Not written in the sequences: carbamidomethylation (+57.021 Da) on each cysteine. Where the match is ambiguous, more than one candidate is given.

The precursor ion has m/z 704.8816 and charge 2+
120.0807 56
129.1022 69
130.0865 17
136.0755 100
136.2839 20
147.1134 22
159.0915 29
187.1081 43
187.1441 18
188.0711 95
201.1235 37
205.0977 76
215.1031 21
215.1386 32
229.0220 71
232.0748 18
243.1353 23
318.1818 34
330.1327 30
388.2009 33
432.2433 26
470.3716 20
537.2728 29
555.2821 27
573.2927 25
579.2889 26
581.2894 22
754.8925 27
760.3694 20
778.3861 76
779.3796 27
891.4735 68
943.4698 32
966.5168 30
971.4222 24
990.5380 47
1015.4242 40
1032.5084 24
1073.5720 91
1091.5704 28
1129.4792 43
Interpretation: LEAQHQALVTLW
Conf.: 99%
PTMs: none
Elemental formula: C65H101N17O18
Monoisotopic mass: 1407.7510 Da
Mass error: -1.7 ppm
Intensity explained: 33%
Backbone bonds with an ion: 7 of 11
Protein match: Plectin (PLEC, Q15149)
Position in protein: 1009-1020
Measured neutral mass: 1407.749 Da
Cleavage: one end was not made by the enzyme
Peaks accounted for:
m/z 159.0915: immonium W
m/z 205.0977: y1
m/z 215.1386: a2
m/z 243.1353: b2
m/z 318.1818: y2
m/z 579.2889: b5
m/z 760.3694: b7-H2O
m/z 778.3861: b7
m/z 891.4735: b8
m/z 990.5380: b9
m/z 1073.5720: b10-H2O

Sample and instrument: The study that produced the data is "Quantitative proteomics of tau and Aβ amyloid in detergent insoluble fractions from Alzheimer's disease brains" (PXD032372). organism=Homo sapiens. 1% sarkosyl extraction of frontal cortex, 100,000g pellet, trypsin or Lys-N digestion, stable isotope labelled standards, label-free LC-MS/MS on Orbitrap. Recorded for this sample: material: frontal cortex; clinical group: Alzheimer's disease. Digestion enzyme: trypsin. These are HCD spectra acquired on Orbitrap Eclipse.